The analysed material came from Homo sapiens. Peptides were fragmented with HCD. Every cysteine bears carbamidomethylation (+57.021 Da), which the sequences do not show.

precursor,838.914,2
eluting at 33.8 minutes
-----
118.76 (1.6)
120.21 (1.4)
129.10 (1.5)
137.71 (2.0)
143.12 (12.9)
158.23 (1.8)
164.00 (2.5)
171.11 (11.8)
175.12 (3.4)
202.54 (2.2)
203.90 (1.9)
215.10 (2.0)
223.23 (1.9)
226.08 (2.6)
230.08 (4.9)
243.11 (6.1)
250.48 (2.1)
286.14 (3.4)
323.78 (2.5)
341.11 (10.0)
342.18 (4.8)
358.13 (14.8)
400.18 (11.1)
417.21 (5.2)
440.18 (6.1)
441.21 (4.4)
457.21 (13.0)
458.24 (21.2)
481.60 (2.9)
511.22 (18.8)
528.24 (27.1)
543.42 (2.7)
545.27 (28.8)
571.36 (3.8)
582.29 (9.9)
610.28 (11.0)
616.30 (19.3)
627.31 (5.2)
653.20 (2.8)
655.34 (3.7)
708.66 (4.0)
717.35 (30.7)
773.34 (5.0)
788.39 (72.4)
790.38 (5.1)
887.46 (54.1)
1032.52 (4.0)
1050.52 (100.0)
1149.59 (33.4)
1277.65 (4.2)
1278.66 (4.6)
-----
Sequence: AVDNQVYVATASPARD (confidence 99%)
Formula: C71H113N21O26
Bond coverage: 11 of 15
Source protein: Omega-amidase NIT2 (NIT2, Q9NQR4)
Protein positions: 196-211
Protein's organism: Homo sapiens
Neutral mass: 1675.813 Da
Assignments:
  143.12 a2
  171.11 b2
  215.10 int(VD)
  230.08 int(DN)
  243.11 int(NQ)
  286.14 b3
  342.18 int(NQV)
  358.13 int(DNQ)
  400.18 b4
  441.21 y4-NH3
  457.21 int(VDNQ)
  458.24 y4
  511.22 b5-NH3
  528.24 b5
  545.27 y5
  610.28 b6-NH3
  616.30 y6
  627.31 b6
  717.35 y7
  773.34 b7-NH3
  788.39 y8
  887.46 y9
  1032.52 y10-H2O
  1050.52 y10
  1149.59 y11
  1277.65 y12
  1278.66 y12 isotope